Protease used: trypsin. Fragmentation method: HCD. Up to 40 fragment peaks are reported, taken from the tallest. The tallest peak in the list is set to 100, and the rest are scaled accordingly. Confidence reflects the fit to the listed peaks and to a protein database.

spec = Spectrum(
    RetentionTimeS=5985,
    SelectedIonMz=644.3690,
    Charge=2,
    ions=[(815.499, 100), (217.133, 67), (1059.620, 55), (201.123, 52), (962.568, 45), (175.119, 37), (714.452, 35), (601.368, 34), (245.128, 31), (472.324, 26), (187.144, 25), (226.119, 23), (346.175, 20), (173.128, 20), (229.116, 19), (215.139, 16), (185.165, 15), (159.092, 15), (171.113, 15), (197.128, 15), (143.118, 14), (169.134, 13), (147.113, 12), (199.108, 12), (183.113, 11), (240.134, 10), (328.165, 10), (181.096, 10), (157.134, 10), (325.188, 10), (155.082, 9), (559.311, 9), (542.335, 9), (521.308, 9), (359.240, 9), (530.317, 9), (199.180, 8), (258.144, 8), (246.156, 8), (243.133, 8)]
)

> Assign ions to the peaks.
m/z 175.119: y1
m/z 246.156: y2
m/z 359.240: y3
m/z 472.324: y4
m/z 601.368: y5
m/z 714.452: y6
m/z 815.499: y7
m/z 962.568: y8
m/z 1059.620: y9
m/z 530.317: y9^2+
m/z 229.116: b2
m/z 521.308: y9-H2O^2+
m/z 201.123: a2
m/z 187.144: TL-CO internal
m/z 197.128: TL-H2O internal
m/z 215.139: TL internal
m/z 217.133: PF-CO internal
m/z 243.133: LE internal
m/z 245.128: PF internal
m/z 328.165: PFT-H2O internal
m/z 346.175: PFT internal

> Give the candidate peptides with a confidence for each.
VEPFTLEILAR 99%

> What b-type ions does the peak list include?
b2.

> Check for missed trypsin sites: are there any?
None present.

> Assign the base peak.
m/z 815.499 is assigned as y7, that is, the last 7 residues (TLEILAR), charge 1+.

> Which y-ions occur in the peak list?
y1, y2, y3, y4, y5, y6, y7, y8 and y9.